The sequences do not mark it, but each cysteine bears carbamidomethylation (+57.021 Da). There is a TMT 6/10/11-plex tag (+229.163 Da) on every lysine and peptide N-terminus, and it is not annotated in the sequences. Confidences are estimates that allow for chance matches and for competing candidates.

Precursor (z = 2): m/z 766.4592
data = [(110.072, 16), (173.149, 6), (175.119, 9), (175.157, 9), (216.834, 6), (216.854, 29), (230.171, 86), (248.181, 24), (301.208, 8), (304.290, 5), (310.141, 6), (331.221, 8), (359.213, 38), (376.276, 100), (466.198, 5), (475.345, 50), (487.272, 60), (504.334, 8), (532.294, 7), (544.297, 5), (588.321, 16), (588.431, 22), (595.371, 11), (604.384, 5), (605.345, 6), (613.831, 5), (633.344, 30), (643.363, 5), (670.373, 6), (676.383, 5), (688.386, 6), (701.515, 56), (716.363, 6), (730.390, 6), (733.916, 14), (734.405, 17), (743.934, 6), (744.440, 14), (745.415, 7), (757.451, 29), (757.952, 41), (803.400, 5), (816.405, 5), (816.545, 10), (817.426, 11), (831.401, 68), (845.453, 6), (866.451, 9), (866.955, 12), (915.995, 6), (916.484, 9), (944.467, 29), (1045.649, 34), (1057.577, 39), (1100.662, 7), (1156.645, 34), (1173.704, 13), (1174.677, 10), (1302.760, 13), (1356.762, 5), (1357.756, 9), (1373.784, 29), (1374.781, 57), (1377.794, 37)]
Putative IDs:
* EQTQDLIVK 0.99
Monoisotopic mass: 1530.9023 Da | Mass error: +1.0 ppm | Backbone bonds with an ion: 8 of 8 | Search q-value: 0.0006 | From protein: Conserved oligomeric Golgi complex subunit 6 (Cog6, Q68FP9) | Organism: Rattus norvegicus | Neutral mass: 1530.904 Da | Order not fixed by the main ion series: none
Ion assignments:
* 376.276 = y1
* 475.345 = y2
* 588.431 = y3
* 701.515 = y4
* 816.545 = y5
* 1045.649 = y7
* 1173.704 = y8
* 359.213 = b1
* 487.272 = b2
* 588.321 = b3
* 831.401 = b5
* 1057.577 = b7
* 1156.645 = b8
* 331.221 = a1
* 757.451 = p-H2O^2
* 757.952 = p-NH3^2
* 230.171 = whole tag

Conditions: The sample comes from Rattus norvegicus. Sample conditions: material: adenohypophysis; multiplexed conditions: negative control and GnRH (gonadorelin) treated. Enzymatic digestion was performed using trypsin. Precursors were fragmented using HCD; instrument: Q Exactive HF.